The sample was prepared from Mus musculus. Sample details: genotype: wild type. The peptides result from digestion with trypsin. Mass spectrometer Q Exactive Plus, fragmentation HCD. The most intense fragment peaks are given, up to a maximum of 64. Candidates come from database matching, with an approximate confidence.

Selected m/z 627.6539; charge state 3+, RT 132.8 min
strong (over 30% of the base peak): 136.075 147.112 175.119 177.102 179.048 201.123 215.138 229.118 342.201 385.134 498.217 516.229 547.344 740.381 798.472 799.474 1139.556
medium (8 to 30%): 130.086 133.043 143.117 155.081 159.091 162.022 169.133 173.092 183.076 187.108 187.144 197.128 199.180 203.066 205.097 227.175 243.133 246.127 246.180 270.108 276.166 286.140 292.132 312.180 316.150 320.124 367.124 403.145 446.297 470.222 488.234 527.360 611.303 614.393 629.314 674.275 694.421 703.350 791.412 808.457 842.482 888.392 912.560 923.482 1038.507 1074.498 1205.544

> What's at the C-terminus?
K = lysine.

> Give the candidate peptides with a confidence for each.
EASDIILTDDNFTSIVK
Conf.: 0.99

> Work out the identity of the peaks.
385.134: b(4)-H2O, 342.201: DII internal, 547.344: y(5), 498.217: b(5)-H2O, 516.229: b(5), 215.138: y(4)-NH3(2+), 1139.556: y(10), 147.112: y(1), 1038.507: y(9), 246.180: y(2), 446.297: y(4), 403.145: b(4), 923.482: y(8), 629.314: b(6), 808.457: y(7), 488.234: a(5), 183.076: b(2)-H2O, 316.150: SDI internal, 130.086: y(1)-NH3, 611.303: b(6)-H2O, 173.092: a(2), 270.108: b(3)-H2O

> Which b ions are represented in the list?
b4, b5 and b6.

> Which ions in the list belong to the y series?
y1, y2, y4, y5, y7, y8, y9 and y10.